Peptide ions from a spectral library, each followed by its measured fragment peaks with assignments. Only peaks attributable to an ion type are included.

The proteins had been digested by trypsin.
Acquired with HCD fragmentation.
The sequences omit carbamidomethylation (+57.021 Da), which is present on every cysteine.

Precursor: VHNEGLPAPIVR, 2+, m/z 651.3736
110.071	12	imm H
175.118	6	y1
209.139	7	a2
237.134	100	b2
252.110	8	internal HN
301.117	3	internal NEG
351.178	17	b3
452.223	2	a4
480.228	7	b4
484.323	5	y4
519.225	4	b5-H2O
520.223	10	b5-NH3
537.242	4	b5
555.357	3	y5
592.826	2	y11-H2O++
601.838	22	y11++
635.394	3	y6-NH3
642.360	4	parent-H2O++
642.860	9	parent-NH3++
765.488	3	y7
822.520	18	y8
951.569	13	y9
1048.582	3	y10-NH3
1065.613	75	y10
Chance of being right: 99%

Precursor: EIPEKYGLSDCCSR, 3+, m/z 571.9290
112.085	2	imm R-NH3
136.073	2	imm Y
215.138	56	a2
225.123	10	b2-H2O
243.137	15	b2
392.638	5	y6++
491.216	81	y12+++
565.922	5	parent-H2O+++
582.212	5	y4
623.270	7	y10++
687.791	7	y11++
688.367	6	internal PEKYGL
697.242	7	y5
736.322	100	y12++
784.259	5	y6
954.380	5	y8
1117.433	4	y9
Chance of being right: 99%